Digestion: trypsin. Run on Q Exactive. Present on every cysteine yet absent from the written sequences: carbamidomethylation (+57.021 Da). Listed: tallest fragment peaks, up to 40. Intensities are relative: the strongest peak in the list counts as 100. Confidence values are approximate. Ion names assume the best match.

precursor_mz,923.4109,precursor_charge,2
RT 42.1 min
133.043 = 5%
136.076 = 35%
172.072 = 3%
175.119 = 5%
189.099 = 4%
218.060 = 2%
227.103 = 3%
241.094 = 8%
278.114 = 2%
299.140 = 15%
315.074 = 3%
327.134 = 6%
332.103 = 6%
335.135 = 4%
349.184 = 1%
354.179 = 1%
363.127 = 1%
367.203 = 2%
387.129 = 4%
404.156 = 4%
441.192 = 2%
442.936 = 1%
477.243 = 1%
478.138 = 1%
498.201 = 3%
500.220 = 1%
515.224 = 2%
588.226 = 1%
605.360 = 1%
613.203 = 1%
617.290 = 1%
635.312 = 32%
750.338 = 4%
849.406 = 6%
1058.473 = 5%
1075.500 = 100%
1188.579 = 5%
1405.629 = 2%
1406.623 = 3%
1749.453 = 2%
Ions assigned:
175.119,y1
349.184,y3
477.243,y4
635.312,y6
750.338,y7
849.406,y8
1075.500,y10
1188.579,y11
1405.629,y13
327.134,b2
498.201,b4
1058.473,y10-NH3
299.140,a2
172.072,internal NG
218.060,internal GC
227.103,internal PE
278.114,internal YN
332.103,internal NGC
335.135,internal YNG
500.220,internal CIPE
133.043,immonium C(cam)
136.076,immonium Y
1406.623,y13 13C
What it could be:
- YYNGCIPEVDGTQSSR - 99%
Modifications: only the fixed ones | Molecular formula: C77H116N22O29S | Calculated mass: 1844.7999 Da | Precursor error: +4.0 ppm | Backbone bonds with an ion: 11 of 15 | Observed mass: 1844.807 Da